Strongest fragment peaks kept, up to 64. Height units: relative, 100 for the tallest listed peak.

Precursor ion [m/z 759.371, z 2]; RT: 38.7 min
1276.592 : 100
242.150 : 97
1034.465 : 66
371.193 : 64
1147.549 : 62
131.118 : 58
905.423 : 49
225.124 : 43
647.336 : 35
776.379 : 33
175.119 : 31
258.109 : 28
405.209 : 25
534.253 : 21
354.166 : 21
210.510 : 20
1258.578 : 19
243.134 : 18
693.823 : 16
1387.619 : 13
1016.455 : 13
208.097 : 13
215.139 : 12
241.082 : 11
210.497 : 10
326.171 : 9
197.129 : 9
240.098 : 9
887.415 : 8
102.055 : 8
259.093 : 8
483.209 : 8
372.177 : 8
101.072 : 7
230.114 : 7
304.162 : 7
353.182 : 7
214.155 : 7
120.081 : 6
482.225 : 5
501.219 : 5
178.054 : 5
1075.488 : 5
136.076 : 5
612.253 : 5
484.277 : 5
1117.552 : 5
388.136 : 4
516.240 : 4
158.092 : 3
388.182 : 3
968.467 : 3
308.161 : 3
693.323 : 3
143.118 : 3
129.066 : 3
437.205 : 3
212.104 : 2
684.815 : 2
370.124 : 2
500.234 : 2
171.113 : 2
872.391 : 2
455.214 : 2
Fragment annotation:
  175.119 y(1) +R
  304.162 y(2) +E
  405.209 y(3) +T
  534.253 y(4) +E
  647.336 y(5) +L
  776.379 y(6) +E
  905.423 y(7) +E
  1034.465 y(8) +E
  1147.549 y(9) +L
  1276.592 y(10) +E
  242.150 b(2) +IQ
  371.193 b(3) +E
  484.277 b(4) +L
  158.092 y(1)-NH3
  388.182 y(3)-NH3
  516.240 y(4)-H2O
  887.415 y(7)-H2O
  1016.455 y(8)-H2O
  1258.578 y(10)-H2O
  1387.619 y(11)-NH3
  693.823 y(11)-H2O(2+)
  225.124 b(2)-NH3
  353.182 b(3)-H2O
  354.166 b(3)-NH3
  214.155 a(2)
  215.139 int. EL-CO
  230.114 int. QE-CO
  240.098 int. QE-H2O
  241.082 int. EE-H2O
  243.134 int. EL
  258.109 int. QE
  259.093 int. EE
  370.124 int. EEE-H2O
  372.177 int. ELE
  388.136 int. EEE
  500.234 int. QELE
  501.219 int. ELEE
  101.072 imm Q
  102.055 imm E
Likeliest peptide: IQELEEELETER
Certainty: very high
Modified residues: none
Calculated monoisotopic mass: 1516.7257 Da
Matched intensity: 82%
Cleavages seen: 10 of 11
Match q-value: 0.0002
Precursor neutral mass: 1516.727 Da
Residues the ladder does not order: I1-Q2

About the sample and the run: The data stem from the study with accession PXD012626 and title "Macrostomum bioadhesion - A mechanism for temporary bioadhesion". The sample is from Macrostomum lignano. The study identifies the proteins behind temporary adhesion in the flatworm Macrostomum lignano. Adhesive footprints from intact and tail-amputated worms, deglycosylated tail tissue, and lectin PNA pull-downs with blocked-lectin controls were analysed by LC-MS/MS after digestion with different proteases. Sample details: strain: DV1; material: tail tissue; extract: deglycosylated. The sample was digested using trypsin. The instrument in this experiment was Q Exactive; ions were fragmented by HCD.